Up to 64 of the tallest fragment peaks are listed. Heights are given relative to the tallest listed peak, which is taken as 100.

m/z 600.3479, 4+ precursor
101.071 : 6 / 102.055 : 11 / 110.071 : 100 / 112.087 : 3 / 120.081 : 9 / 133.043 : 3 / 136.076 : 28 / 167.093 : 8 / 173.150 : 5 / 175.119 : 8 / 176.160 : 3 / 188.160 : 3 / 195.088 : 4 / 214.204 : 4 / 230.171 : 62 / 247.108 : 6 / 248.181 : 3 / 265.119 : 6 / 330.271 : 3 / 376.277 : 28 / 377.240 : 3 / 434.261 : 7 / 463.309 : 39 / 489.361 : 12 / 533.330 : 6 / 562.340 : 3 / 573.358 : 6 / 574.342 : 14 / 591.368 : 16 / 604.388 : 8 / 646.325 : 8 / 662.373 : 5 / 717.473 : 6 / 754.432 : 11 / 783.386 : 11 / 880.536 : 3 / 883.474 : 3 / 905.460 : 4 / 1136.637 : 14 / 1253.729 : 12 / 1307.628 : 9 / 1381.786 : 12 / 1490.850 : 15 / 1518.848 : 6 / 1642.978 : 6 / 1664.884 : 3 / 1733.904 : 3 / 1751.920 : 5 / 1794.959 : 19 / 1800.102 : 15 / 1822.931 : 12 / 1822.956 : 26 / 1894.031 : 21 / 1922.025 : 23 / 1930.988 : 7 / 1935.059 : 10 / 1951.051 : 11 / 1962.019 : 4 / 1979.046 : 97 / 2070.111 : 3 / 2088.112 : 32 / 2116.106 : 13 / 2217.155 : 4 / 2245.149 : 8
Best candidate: [+229.1629]-ASEEHLK[+229.1629]QHYIDLK[+229.1629] - 0.99
PTMs: a TMT 6/10/11-plex tag on the N-terminus, a TMT 6/10/11-plex tag on K7 and a TMT 6/10/11-plex tag on K14 | Monoisotopic mass: 2397.3625 Da | Precursor error: +0.0 ppm | Order not fixed by the main ion series: A1-E4, L6-K7
Fragment ions: 376.277 is y1 +K[+229.1629]; 489.361 is y2 +L; 604.388 is y3 +D; 717.473 is y4 +I; 880.536 is y5 +Y; 646.325 is b4; 783.386 is b5 +H; 1253.729 is b7 +LK[+229.1629]; 1381.786 is b8 +Q; 1518.848 is b9 +H; 1664.884 is b10-NH3; 1490.850 is a9; 101.071 is imm(Q); 102.055 is imm(E); 110.071 is imm(H); 136.076 is imm(Y); 230.171 is whole tag

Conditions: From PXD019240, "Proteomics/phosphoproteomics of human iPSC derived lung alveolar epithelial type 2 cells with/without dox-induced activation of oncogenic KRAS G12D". The specimen is from Homo sapiens. Conditions of this sample: strain: iPSC line with NKX2-1 GFP and SFTPC tdTomato reporters; material: iPSC-derived alveolar epithelial type 2 cells; genotype: doxycycline-inducible KRAS G12D in AAVS1; extract: whole proteome; tmt mix: doxycycline vs vehicle. Cleaved with trypsin. The experiment used Q Exactive HF-X as its mass spectrometer. Fragment peaks have been charge-reduced to 1+ wherever their charge could be determined.